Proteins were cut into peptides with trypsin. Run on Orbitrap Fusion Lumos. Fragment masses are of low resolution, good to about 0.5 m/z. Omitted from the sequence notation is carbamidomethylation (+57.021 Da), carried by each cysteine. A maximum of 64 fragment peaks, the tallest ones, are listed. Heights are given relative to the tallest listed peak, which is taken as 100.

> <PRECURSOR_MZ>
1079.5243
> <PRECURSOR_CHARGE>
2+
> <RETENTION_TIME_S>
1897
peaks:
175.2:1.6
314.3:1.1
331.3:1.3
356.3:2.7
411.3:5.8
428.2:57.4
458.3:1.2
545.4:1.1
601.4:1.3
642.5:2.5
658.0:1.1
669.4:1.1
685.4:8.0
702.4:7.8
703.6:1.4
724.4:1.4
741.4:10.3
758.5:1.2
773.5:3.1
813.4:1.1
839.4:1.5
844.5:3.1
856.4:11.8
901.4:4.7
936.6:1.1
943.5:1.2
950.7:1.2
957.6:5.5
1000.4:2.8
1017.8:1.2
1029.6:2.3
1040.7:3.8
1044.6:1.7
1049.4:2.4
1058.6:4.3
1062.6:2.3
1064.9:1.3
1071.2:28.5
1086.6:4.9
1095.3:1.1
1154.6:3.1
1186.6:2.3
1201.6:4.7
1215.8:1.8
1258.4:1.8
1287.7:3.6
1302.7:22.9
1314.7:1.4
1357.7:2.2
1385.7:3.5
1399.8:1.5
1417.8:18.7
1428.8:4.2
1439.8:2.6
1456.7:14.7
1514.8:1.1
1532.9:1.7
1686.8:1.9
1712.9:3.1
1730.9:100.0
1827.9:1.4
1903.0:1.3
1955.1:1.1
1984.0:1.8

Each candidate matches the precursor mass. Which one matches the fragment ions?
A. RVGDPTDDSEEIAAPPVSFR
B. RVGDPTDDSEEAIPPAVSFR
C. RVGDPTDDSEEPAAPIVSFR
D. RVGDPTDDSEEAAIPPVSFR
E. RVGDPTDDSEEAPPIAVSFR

Option A. Matched b and y ions stand at 23 for A, 18 for B, 17 for C, 18 for D and 17 for E.

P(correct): 99%
Peak identities: 1730.9 y16, 428.2 b4, 1302.7 y12, 1417.8 y13, 1456.7 b14, 856.4 b8, 741.4 b7, 685.4 y6-NH3, 702.4 y6, 411.3 b4-NH3, 957.6 y9, 1086.6 y10, 1201.6 b11, 1428.8 a14, 1385.7 b13, 844.5 y8, 773.5 y7, 1712.9 y16-H2O, 1439.8 b14-NH3, 1357.7 a13, 175.2 y1, 1399.8 y13-H2O, 839.4 b8-NH3, 724.4 b7-NH3, 703.6 y6 13C, 1827.9 y17-H2O